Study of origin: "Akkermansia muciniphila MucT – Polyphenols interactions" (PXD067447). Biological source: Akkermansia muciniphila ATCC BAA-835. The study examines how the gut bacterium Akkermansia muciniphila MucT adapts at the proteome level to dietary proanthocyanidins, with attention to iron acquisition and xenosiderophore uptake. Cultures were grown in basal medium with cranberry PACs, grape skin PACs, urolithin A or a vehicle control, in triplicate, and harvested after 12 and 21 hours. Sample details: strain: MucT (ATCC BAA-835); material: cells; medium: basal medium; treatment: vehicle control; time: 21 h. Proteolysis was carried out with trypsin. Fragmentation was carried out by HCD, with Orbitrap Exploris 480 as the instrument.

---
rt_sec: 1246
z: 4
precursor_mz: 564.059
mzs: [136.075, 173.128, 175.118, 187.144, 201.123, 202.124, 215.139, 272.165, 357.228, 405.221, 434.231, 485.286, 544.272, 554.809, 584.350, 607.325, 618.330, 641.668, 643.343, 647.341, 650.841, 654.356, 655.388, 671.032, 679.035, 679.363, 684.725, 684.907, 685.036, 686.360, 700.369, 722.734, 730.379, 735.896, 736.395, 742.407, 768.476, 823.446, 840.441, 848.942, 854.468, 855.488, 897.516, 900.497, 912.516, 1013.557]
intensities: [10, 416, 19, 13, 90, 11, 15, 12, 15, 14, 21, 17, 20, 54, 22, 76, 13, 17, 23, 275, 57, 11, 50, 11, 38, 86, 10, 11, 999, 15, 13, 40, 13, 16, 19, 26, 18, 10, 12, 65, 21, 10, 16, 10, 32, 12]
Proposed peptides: {"SLLSRPEAVSPHREFLASTR": 0.99}
PTMs: none; Calculated mass: 2252.2026 Da; Intensity explained: 78%; Taxon: Akkermansia muciniphila; Stretches of unproven order: P6-E7, P11-L16, A17-T19
What each peak is:
y18 3+	685.036
a2	173.128
y17 3+	647.341
b2	201.123
y10 2+	607.325
y15 2+	848.942
y11 2+	650.841
y19 3+	722.734
y4	434.231
b8	854.468
y1	175.118
y13 2+ isotope	736.395
y13 2+	735.896
y10 3+	405.221
y16 3+	618.330
y12 2+	700.369
b2 isotope	202.124